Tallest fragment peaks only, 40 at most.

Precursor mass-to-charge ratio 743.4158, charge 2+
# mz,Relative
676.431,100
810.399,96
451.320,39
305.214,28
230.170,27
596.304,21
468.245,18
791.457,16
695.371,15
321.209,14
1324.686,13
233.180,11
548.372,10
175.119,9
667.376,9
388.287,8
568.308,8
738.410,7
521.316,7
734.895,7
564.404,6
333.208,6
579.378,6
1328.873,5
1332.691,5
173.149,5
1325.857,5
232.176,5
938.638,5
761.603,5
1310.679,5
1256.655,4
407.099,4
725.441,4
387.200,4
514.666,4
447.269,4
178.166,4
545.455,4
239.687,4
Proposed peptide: [TMTpro]-M[Dioxidation]QVDPQK[TMTpro] (90%)
Modifications: a TMTpro tag on the N-terminus, dioxidation on M1 and a TMTpro tag on K7
Elemental formula: C51[13C]14H110N12[15N]4O20S
Monoisotopic mass: 1484.8154 Da
Precursor error: +1.1 ppm
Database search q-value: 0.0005
Protein match: Solute carrier family 25 member 3 (Slc25a3, Q8VEM8)
Residues: 88-94
Taxon: Mus musculus
Neutral mass: 1484.817 Da
Annotation:
- 305.214: intact tag
- 451.320: y1+
- 468.245: b1+
- 568.308: a2+
- 579.378: y2+
- 596.304: b2+
- 667.376: a3+
- 676.431: y3+
- 695.371: b3+
- 734.895: precursor-NH3++
- 791.457: y4+
- 810.399: b4+

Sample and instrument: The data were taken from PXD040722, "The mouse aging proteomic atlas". This one is from Mus musculus. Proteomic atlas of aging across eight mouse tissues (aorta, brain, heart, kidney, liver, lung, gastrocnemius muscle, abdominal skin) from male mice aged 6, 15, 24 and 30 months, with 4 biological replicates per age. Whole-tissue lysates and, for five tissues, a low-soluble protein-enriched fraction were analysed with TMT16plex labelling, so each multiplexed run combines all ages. Recorded for this sample: strain: C57BL/6J; genotype: wild type; mixed in run: ages 6, 15, 24 and 30 months. Peptides were produced with trypsin as the protease. Source instrument: Orbitrap Fusion Lumos.